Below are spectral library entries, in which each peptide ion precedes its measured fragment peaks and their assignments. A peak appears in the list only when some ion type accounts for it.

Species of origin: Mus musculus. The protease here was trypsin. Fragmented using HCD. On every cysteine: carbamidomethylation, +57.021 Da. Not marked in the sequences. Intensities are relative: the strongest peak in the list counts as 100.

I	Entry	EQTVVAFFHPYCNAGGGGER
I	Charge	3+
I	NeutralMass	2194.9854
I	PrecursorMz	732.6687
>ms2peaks
102.06: 5.9 a1
110.07: 26.7 imm(H)
120.08: 9.5 imm(F)
129.07: 19.4 AG internal
173.13: 10.3 TV-CO internal
175.12: 5.6 y1
201.12: 7.8 TV internal
235.12: 2.5 HP internal
240.10: 20.6 b2-H2O
241.08: 6.8 b2-NH3
257.14: 5.6 FH-CO internal
258.11: 11.7 b2
285.13: 8.5 FH internal
300.19: 2.6 TVV internal
318.18: 5.8 VAF internal
341.15: 21.5 b3-H2O
359.16: 2.8 b3
432.20: 8.5 FFH internal
440.21: 10.8 b4-H2O
503.24: 6.3 AFFH internal
532.25: 7.6 y6
569.24: 5.2 y11^2
628.76: 5.6 y12-H2O^2
629.27: 6.1 y12-H2O^2 isotope
637.77: 5.6 y12^2
717.33: 2.9 y8
784.84: 2.6 y14^2
820.35: 10.2 y15^2
869.89: 8.4 y16^2
870.39: 12.3 y16^2 isotope
877.36: 7.2 y9
919.42: 2.6 y17^2
969.95: 2.7 y18^2
970.45: 5.4 y18^2 isotope
1040.42: 10.1 y10
1120.45: 6.3 y11-NH3
1137.47: 100.0 y11
1274.53: 15.2 y12
END
P(correct): 0.99

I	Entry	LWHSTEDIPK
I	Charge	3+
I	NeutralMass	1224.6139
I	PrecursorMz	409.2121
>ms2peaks
101.11: 2.0 imm(K)
102.06: 2.1 imm(E)
110.07: 16.8 imm(H)
129.10: 25.0 y1-H2O
130.09: 6.3 y1-NH3
147.11: 22.5 y1
159.09: 14.8 imm(W)
189.09: 2.3 ST internal
207.09: 2.2 HS-H2O internal
225.10: 6.0 HS internal
226.16: 21.4 y2-H2O
244.17: 100.0 y2
296.15: 5.9 WH-CO internal
324.15: 44.7 WH internal
357.25: 8.8 y3
411.18: 2.7 WHS internal
433.16: 7.4 STED internal
437.23: 11.4 b3
454.73: 2.4 y8-H2O^2
463.73: 12.6 y8^2
472.28: 3.3 y4
548.26: 1.9 y9-NH3^2
556.78: 3.0 y9^2
583.31: 2.5 y5-H2O
601.32: 6.5 y5
607.30: 2.3 b5-H2O
702.37: 3.1 y6
789.40: 17.0 y7
841.39: 3.3 a7
851.37: 5.0 b7-H2O
869.38: 13.8 b7
926.46: 2.8 y8
END
P(correct): 0.99

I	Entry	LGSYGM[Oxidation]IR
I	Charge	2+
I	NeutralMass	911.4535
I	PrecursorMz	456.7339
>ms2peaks
136.08: 18.8 imm(Y)
143.12: 20.1 a2
171.11: 37.7 b2
175.12: 19.5 y1
428.26: 46.0 y4-CH4SO
492.26: 51.9 y4
591.33: 27.2 y5-CH4SO
655.32: 18.2 y5
678.36: 46.7 y6-CH4SO
735.38: 100.0 y7-CH4SO
742.36: 32.0 y6
781.37: 8.8 y7-H2O
799.38: 53.2 y7
END
P(correct): 0.99